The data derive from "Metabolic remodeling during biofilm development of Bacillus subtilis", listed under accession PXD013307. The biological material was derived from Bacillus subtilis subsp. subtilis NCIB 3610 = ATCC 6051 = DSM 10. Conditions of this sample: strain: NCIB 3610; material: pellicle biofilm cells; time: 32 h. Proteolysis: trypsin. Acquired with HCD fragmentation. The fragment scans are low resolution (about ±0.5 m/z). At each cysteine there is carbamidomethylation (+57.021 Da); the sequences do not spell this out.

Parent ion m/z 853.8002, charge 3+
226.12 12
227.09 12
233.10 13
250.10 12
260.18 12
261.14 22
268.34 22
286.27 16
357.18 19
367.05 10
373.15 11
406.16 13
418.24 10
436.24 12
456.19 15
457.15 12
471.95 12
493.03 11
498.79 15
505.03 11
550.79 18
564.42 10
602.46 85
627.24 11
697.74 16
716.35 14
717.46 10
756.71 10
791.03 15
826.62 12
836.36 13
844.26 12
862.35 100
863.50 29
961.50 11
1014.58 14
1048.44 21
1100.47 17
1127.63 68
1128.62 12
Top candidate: DKETGRLTLLPSTVSVPYPVCVK [high, 90%]
Theoretical neutral mass: 2558.3778 Da | Mass error: +0.4 ppm | Share of listed intensity explained: 57% | Bonds covered: 8 of 22 | Protein's organism: Bacillus subtilis | Precursor neutral mass: 2558.379 Da
Peak labels:
b2-18	226.12
b3	373.15
y3	406.16
b4-18	456.19
y4 or b14^3	505.03
b10^2	564.42
y5	602.46
b14^2	756.71
b15-18^2	791.03
y7	862.35
y7 isotope	863.50
y8	961.50
b9	1014.58
y9	1048.44
b10	1127.63
b10 isotope	1128.62